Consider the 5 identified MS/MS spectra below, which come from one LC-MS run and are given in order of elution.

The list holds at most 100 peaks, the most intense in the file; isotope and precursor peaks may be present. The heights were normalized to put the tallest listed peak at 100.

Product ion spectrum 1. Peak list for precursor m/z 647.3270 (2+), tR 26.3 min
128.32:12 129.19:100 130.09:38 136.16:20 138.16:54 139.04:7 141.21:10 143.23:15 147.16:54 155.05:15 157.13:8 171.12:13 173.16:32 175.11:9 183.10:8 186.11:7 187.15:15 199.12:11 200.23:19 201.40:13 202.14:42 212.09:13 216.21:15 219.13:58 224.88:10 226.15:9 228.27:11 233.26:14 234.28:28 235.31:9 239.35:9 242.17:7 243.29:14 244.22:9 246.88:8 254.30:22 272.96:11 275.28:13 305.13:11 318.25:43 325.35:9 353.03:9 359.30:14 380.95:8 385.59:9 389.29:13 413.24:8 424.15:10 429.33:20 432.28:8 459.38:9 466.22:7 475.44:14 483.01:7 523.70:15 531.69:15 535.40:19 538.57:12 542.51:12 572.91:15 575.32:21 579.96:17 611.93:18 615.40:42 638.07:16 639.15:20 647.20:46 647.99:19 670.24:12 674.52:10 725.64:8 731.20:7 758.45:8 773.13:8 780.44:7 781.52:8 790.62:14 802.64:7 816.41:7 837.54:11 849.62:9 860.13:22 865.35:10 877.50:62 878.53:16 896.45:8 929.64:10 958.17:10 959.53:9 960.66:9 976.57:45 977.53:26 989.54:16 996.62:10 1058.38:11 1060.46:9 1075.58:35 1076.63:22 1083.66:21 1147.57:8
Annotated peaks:
147.16,y1 +K
234.28,y2 +S
305.13,y3 +A
877.50,y8
976.57,y9 +V
1075.58,y10 +V
538.57,y10++
611.93,y11++ +M[Oxidation]
219.13,b2 +AM[Oxidation]
318.25,b3 +V
575.32,b6 +VSA
989.54,b9 +REE
1060.46,b10 +A
1147.57,b11 +S
129.19,y1-H2O
216.21,y2-H2O
959.53,y9-NH3
389.29,a4
878.53,y8 isotope
977.53,y9 isotope
1076.63,y10 isotope
Putative peptide: AM[Oxidation]VVSAREEASK (confidence 0.99)
Modifications: oxidation on M2 | Calculated mass: 1292.6395 Da | Share of listed intensity explained: 36% | Residues whose order the peaks leave open: S5-A6, R7-E9

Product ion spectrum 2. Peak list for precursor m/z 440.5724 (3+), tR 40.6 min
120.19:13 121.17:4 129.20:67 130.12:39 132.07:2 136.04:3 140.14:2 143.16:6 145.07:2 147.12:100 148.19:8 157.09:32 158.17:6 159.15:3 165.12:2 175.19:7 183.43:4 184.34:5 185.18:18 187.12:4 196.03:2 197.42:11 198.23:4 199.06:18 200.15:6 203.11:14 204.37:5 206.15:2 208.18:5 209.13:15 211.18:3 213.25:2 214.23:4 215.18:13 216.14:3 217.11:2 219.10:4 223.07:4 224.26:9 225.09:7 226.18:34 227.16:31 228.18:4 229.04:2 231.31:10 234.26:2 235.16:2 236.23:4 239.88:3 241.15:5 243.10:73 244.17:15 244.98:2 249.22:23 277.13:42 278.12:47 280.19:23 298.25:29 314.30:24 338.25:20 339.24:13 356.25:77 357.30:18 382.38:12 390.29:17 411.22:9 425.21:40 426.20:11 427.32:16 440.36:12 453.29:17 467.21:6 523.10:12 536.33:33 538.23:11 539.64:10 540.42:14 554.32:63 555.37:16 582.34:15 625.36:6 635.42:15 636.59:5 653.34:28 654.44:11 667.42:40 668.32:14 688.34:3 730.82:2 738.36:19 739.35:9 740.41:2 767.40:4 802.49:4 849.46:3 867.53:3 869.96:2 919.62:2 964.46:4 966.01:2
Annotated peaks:
147.12,y1 +K
278.12,y2 +M
425.21,y3 +F
554.32,y4 +E
667.42,y5 +I
738.36,y6 +A
964.46,y8 +PE
539.64,y9++ +I
243.10,b2 +NK
356.25,b3 +I
453.29,b4 +P
582.34,b5 +E
653.34,b6 +A
849.46,y7-H2O
338.25,b3-H2O
215.18,a2
120.19,imm. F
357.30,b3 isotope
426.20,y3 isotope
555.37,y4 isotope
654.44,b6 isotope
668.32,y5 isotope
739.35,y6 isotope
Putative peptide: NKIPEAIEFMK (confidence 0.99)
Modifications: none | Calculated mass: 1318.6955 Da | Share of listed intensity explained: 46% | Residues whose order the peaks leave open: N1-K2

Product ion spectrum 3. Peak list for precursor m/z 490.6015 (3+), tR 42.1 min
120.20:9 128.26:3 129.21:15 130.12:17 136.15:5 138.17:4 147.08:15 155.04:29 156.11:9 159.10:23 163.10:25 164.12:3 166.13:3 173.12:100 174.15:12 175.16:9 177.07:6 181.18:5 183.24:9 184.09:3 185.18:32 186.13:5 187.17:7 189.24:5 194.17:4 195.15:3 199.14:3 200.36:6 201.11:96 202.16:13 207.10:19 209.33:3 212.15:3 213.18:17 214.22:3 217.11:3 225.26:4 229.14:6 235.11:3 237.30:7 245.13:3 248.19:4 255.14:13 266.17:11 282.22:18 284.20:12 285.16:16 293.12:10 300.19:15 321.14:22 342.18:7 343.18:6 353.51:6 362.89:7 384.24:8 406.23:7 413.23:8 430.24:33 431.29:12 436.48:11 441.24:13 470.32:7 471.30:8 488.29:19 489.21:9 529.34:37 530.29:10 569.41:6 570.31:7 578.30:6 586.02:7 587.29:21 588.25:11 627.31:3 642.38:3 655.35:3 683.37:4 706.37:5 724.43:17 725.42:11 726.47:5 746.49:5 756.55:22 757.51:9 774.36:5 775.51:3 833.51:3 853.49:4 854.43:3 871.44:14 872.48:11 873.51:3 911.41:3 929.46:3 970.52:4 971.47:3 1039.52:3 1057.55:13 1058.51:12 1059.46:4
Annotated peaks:
147.08,y1 +K
284.20,y2 +H
431.29,y3 +F
488.29,y4 +G
587.29,y5 +V
724.43,y6 +H
362.89,y6++
871.44,y7 +F
436.48,y7++
970.52,y8 +V
1057.55,y9 +S
529.34,y9++
586.02,y10++ +L
201.11,b2 +AE
300.19,b3 +V
746.49,b7
1039.52,b10 +HVG
129.21,y1-H2O
130.12,y1-NH3
266.17,y2-H2O
570.31,y5-NH3
282.22,b3-H2O
173.12,a2
120.20,imm. F
971.47,y8 isotope
Putative peptide: AEVLSVFHVGFHK (confidence 0.99)
Modifications: none | Calculated mass: 1468.7827 Da | Share of listed intensity explained: 44% | Residues whose order the peaks leave open: A1-E2

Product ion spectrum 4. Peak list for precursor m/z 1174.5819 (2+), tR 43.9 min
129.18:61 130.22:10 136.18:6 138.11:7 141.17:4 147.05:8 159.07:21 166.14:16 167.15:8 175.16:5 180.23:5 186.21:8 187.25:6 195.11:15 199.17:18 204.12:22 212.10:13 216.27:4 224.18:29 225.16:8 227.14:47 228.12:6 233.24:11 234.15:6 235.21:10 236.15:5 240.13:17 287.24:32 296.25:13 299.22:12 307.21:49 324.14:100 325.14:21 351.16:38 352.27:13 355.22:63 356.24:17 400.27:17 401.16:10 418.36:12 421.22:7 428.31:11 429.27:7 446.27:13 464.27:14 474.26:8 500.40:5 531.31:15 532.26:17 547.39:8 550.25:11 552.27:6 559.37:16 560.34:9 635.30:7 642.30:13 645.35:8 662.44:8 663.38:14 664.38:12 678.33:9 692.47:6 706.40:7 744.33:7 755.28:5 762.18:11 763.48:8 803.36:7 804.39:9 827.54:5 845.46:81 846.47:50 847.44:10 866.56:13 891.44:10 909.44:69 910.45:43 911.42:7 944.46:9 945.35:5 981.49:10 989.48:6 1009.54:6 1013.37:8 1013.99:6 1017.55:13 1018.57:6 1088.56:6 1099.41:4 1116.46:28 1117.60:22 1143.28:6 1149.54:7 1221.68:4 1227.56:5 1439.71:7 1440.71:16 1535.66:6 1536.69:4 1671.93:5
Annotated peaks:
147.05,y1 +K
204.12,y2 +G
351.16,y3 +M[Oxidation]
464.27,y4 +I
755.28,y7 +GSF
909.44,y9 +PG
1013.37,y19++
324.14,b2 +WH
421.22,b3 +P
550.25,b4 +E
678.33,b5 +K
1227.56,b10
1439.71,b12 +LV
129.18,y1-H2O
186.21,y2-H2O
446.27,y4-H2O
532.26,b4-H2O
296.25,a2
136.18,imm. Y
910.45,y9 isotope
Putative peptide: WHPEKPYGMTLVPGGSFIM[Oxidation]GK (confidence 0.99)
Modifications: oxidation on M19 | Calculated mass: 2347.1493 Da | Share of listed intensity explained: 30% | Residues whose order the peaks leave open: W1-H2, P6-T10, L11-V12, P13-G14, G15-F17

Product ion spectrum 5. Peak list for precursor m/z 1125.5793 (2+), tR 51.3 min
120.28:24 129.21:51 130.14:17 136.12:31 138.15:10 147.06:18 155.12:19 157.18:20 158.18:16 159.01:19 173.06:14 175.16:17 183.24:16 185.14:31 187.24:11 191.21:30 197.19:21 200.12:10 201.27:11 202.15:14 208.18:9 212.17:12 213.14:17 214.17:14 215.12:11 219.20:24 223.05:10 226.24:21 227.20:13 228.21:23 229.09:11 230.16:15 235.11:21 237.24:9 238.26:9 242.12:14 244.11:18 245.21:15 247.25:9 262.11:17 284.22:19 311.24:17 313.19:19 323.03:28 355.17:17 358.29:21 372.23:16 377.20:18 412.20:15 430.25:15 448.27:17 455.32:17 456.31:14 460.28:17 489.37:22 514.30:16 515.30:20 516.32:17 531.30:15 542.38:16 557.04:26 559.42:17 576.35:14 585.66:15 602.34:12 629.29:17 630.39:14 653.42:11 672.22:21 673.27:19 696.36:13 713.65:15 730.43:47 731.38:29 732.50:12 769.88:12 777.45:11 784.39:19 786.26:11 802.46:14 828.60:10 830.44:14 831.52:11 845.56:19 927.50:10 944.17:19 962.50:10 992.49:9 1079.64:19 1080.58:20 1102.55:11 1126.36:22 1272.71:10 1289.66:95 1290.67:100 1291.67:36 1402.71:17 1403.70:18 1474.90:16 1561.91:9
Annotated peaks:
175.16,y1 +R
262.11,y2 +S
489.37,y4 +LN
602.34,y5 +I
730.43,y6 +Q
845.56,y7 +D
992.49,y8 +F
1079.64,y9 +S
1289.66,y11 +PI
1402.71,y12 +L
219.20,b2 +AF
448.27,b4 +ND
576.35,b5 +K
777.45,b7 +NS
157.18,y1-H2O
1272.71,y11-NH3
201.27,b2-H2O
430.25,b4-H2O
559.42,b5-NH3
672.22,b6-H2O
830.44,b8-H2O
191.21,a2
120.28,imm. F
731.38,y6 isotope
1403.70,y12 isotope
Putative peptide: AFNDKNSALPISFDQILNSR (confidence 0.99)
Modifications: none | Calculated mass: 2249.1440 Da | Share of listed intensity explained: 29% | Source protein: Protein involved in gliding motility GldN (BB050_00765, A0AAC9CXK1) | Residues whose order the peaks leave open: A1-F2, N3-D4, N6-S7, P10-I11, L17-N18

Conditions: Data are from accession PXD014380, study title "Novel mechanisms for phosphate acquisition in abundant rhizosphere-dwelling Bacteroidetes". The biological material was derived from Flavobacterium sp. 316. Sample conditions: strain: DSM2064 (UW101); treatment: phosphate deplete; dose: 50 µM KH2PO4; medium: Minimal A medium with glucose. The peptides result from digestion with trypsin. Acquired on Orbitrap Fusion ETD. Fragment m/z values are accurate only to about 0.5.